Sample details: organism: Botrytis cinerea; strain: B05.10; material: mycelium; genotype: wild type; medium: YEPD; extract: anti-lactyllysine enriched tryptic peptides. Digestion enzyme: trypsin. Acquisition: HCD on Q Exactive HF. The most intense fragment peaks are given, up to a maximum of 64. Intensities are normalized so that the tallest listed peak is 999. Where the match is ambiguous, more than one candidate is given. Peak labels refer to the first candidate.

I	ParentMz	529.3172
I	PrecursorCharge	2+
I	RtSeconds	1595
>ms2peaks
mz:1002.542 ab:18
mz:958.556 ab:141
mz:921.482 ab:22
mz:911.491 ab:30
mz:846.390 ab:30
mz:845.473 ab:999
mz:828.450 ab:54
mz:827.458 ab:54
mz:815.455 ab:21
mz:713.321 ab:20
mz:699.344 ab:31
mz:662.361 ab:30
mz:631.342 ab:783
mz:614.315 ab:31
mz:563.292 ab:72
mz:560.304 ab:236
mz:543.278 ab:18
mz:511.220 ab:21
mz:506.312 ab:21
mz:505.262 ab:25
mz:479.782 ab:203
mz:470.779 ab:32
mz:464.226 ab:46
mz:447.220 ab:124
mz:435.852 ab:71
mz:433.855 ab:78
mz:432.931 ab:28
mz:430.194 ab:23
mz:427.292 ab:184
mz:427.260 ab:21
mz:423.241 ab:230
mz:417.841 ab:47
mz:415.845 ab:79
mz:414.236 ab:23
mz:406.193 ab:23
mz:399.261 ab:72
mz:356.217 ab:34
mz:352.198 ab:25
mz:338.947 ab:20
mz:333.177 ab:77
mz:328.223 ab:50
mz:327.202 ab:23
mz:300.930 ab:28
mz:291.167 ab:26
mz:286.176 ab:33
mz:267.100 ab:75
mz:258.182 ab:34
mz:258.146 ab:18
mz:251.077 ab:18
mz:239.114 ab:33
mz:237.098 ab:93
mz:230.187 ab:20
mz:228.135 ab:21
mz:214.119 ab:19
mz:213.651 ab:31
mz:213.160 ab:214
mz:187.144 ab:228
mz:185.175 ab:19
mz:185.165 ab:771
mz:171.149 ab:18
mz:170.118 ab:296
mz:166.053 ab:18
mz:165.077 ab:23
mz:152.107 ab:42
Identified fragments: 185.17 (a2) | 213.16 (b2) | 228.14 (LN internal) | 258.15 (y2-H2O) | 258.18 (K[hydroxyisobutyryl]A-CO internal) | 286.18 (K[hydroxyisobutyryl]A internal) | 328.22 (LK[hydroxyisobutyryl] internal) | 333.18 (y3) | 399.26 (LK[hydroxyisobutyryl]A internal) | 414.24 (y7-H2O++) | 423.24 (y7++) | 427.29 (b3) | 430.19 (y4-NH3) | 447.22 (y4) | 470.78 (y8-H2O++) | 479.78 (y8++) | 543.28 (y5-NH3) | 560.30 (y5) | 614.32 (y6-NH3) | 631.34 (y6) | 827.46 (y7-H2O) | 828.45 (y7-NH3) | 845.47 (y7) | 958.56 (y8)
Sequences that fit:
* VLK[hydroxyisobutyryl]ALNGEK (confidence 90%)
Modifications: hydroxyisobutyrylation on K3
Calculated monoisotopic mass: 1056.6179 Da
Cleavages seen: 6 of 8